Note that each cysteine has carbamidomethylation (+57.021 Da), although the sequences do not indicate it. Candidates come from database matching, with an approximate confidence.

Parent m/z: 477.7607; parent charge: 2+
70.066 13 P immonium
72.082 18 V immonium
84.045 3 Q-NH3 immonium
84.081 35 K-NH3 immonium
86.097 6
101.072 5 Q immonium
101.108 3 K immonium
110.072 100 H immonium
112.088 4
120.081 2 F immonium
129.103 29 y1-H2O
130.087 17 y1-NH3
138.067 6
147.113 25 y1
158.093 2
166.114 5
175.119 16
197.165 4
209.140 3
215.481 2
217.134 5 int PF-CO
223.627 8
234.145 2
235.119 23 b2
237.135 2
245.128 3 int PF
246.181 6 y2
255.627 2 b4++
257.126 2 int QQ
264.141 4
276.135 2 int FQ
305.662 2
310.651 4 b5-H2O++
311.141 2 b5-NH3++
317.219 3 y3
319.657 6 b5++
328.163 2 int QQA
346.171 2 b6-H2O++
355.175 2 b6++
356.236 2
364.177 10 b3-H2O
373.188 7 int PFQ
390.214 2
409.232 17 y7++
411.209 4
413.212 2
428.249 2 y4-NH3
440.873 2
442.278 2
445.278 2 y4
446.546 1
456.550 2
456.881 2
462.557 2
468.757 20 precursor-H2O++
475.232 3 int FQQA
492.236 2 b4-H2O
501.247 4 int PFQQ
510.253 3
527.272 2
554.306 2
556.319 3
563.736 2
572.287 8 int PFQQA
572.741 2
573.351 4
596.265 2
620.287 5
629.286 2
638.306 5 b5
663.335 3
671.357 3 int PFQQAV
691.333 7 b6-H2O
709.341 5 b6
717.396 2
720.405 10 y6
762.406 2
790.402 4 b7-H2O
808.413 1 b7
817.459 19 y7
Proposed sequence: HPFQQAVK
Reliability: confident
Monoisotopic mass: 953.5083 Da; Error: -1.5 ppm; Matched intensity: 79%; Bonds covered: 6 of 7; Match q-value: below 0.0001; Organism: Frankia alni; Neutral mass: 953.507 Da; Residues the ladder does not order: F3-Q4

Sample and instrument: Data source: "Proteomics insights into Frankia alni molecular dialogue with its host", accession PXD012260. This one is from Frankia alni ACN14a. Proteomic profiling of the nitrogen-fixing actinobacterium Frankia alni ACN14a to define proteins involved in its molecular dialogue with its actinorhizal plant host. Recorded for this sample: strain: ACN14a. The proteins underwent trypsin digestion. The instrument used was Q Exactive.